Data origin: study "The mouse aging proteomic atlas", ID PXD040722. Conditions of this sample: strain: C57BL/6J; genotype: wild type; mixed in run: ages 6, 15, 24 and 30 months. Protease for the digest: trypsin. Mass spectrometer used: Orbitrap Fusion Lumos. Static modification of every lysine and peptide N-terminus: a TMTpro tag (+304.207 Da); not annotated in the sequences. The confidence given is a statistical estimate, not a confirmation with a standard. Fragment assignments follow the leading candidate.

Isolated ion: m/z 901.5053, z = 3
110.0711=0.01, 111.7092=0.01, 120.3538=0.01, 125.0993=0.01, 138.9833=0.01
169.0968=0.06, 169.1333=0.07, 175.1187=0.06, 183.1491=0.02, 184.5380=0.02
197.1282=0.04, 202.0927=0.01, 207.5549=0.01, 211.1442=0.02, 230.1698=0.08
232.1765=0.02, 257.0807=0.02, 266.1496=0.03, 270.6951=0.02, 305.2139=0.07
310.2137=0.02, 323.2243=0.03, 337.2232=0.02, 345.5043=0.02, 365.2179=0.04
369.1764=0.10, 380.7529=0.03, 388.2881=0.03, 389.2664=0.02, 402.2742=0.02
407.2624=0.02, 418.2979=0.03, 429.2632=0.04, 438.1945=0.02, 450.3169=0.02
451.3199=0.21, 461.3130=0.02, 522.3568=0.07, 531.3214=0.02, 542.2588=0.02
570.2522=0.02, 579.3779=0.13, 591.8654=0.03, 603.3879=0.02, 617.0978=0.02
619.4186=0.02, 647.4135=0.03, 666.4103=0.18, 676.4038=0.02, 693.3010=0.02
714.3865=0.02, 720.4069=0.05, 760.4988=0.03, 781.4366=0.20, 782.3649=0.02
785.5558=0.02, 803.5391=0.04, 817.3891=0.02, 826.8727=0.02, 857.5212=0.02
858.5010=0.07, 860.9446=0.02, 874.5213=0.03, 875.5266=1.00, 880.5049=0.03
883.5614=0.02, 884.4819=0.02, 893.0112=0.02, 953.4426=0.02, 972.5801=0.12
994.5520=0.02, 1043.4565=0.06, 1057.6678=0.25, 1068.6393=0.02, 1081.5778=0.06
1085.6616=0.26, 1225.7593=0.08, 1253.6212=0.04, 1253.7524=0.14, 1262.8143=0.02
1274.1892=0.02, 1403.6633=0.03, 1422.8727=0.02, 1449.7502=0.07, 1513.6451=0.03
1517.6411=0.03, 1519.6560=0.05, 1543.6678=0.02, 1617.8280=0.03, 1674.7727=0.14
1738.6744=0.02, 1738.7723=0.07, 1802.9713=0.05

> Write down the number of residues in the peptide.
21 residues.

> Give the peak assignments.
451.3199: y1+ +K, 522.3568: y2+ +A, 579.3779: y3+ +G, 666.4103: y4+ +S, 781.4366: y5+ +D, 880.5049: y6+ +V, 994.5520: y7+ +N, 1081.5778: y8+ +S, 1253.6212: y10+ +GD, 1449.7502: y12+ +PV, 1617.8280: y14+ +PA, 461.3130: b1+ +R, 647.4135: b3+ +SV, 760.4988: b4+ +I, 380.7529: b4++, 875.5266: b5+ +D, 972.5801: b6+ +P, 1085.6616: b7+ +I, 591.8654: b8++ +P, 1253.7524: b9+ +A, 531.3214: b2-NH3+, 857.5212: b5-H2O+, 858.5010: b5-NH3+, 429.2632: b5-H2O++, 1068.6393: b7-NH3+, 619.4186: a3+, 1057.6678: a7+, 1225.7593: a9+, 169.0968: int. PA, 169.1333: int. PV-CO, 183.1491: int. PI-CO, 197.1282: int. PV, 211.1442: int. PI, 266.1496: int. PAP, 365.2179: int. PAPV, 369.1764: int. PVGD, 570.2522: int. PVGDSN, 305.2139: intact tag

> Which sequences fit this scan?
RSVIDPIPAPVGDSNVDSGAK
Reliability: 99%

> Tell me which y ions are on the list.
y1, y2, y3, y4, y5, y6, y7, y8, y10, y12 and y14.

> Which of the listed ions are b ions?
b1, b3, b4, b5, b6, b7, b8 and b9.

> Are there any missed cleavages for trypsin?
Yes: after R1 (1 in all).

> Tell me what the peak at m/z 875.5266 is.
Identity of m/z 875.5266: b5+ - the first 5 residues (RSVID), charge 1+.